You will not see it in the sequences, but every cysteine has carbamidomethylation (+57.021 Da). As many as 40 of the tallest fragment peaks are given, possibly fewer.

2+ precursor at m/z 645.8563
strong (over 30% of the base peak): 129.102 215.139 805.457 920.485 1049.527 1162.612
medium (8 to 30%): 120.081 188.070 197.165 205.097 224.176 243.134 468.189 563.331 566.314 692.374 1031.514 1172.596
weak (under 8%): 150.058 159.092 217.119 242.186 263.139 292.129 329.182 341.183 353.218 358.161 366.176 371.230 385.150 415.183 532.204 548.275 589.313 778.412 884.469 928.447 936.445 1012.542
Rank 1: KLEDIERQFL
Posterior probability: 0.99
Molecular formula: C58H95N15O18
Precursor error: +0.1 ppm
Intensity explained: 64%
Protein's organism: Caenorhabditis elegans
Precursor neutral mass: 1289.698 Da
Peptide ends: one end was not made by the enzyme
Residues whose order the peaks leave open: R7-Q8, F9-L10
Peaks accounted for: {"120.08": "imm. F", "215.14": "internal-LE-CO", "224.18": "b2-H2O", "242.19": "b2", "243.13": "internal-LE", "353.22": "b3-H2O", "358.16": "internal-LED", "371.23": "b3", "563.33": "y4", "692.37": "y5", "805.46": "y6", "920.49": "y7", "1012.54": "b8", "1031.51": "y8-H2O", "1049.53": "y8", "1162.61": "y9"}

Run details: The sample was sourced from Caenorhabditis elegans. The sample: strain: syp-4::ha(ie29); gfp::cosa-1(meIs8); genotype: HA-tagged SYP-4, GFP-tagged COSA-1; material: meiotic nuclei from germline; time: young adult (48 hours after L1); medium: peptone-enriched nematode growth medium with E. coli OP50; treatment: bait: anti-HA antibody (SYP-4::HA); extract: anti-HA immunoprecipitation, in-gel digestion. The proteins were cleaved with chymotrypsin.